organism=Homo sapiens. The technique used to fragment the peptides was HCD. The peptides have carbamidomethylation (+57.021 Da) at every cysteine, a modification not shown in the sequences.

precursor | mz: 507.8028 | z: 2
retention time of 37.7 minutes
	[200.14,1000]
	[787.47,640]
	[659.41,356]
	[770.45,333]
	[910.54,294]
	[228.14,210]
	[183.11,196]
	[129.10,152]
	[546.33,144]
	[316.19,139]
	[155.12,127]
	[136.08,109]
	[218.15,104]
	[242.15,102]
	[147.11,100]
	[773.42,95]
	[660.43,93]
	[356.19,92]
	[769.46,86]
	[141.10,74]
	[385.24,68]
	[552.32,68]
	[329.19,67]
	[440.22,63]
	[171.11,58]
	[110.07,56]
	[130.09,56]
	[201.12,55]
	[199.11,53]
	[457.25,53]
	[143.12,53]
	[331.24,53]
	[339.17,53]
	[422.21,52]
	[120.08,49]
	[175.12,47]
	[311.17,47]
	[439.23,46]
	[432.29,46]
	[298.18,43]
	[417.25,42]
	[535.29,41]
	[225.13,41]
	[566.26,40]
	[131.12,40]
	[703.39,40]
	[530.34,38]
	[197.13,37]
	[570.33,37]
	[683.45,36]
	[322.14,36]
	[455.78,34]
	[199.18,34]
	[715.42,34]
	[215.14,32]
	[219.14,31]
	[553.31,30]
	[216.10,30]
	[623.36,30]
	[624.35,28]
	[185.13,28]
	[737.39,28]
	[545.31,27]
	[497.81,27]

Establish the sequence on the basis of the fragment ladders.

The precursor is at m/z 507.8028, its charge is 2+, and its neutral mass is 1013.591 Da.

Stepping through the y ions from the C-terminus, beginning from water plus a proton (19.018):
y1 147.11: +128.09 = K
y2 218.15: +71.04 = A
y3 331.24: +113.09 = L/I
y4 432.29: +101.05 = T
y5 546.33: +114.04 = N
y6 659.41: +113.08 = L/I
y7 787.47: +128.06 = Q
Subtracting the last y ion from MH+: 227.13 = a gap, perhaps A + R, or L/I + N, or Q + V

b-ion series, N-terminus onward, starting at 1.007 (a proton):
b2 228.14: +227.13 = a gap, perhaps A + R, or L/I + N, or Q + V
b3 356.19: +128.05 = Q

These singly charged ions give only part of the sequence: [gap 227.13]QLNTLAK. Read L as L or I.

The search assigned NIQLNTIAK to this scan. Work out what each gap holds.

The gap of 227.13 is NI, calculated 227.127.
Peptide mass: 1013.587 Da (calculated).

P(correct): 0.99
Fragment ions: {"129.10": "y1-H2O", "130.09": "y1-NH3", "147.11": "y1", "185.13": "int(IA)", "197.13": "int(TI-H2O)", "200.14": "a2", "201.12": "y2-NH3", "215.14": "int(TI)", "216.10": "int(NT)", "218.15": "y2", "228.14": "b2", "242.15": "int(IQ)", "311.17": "int(LNT-H2O)", "329.19": "int(LNT)", "331.24": "y3", "339.17": "b3-NH3", "356.19": "b3", "385.24": "y7-H2O++", "432.29": "y4", "457.25": "int(QLNT)", "546.33": "y5", "659.41": "y6", "769.46": "y7-H2O", "770.45": "y7-NH3", "787.47": "y7"}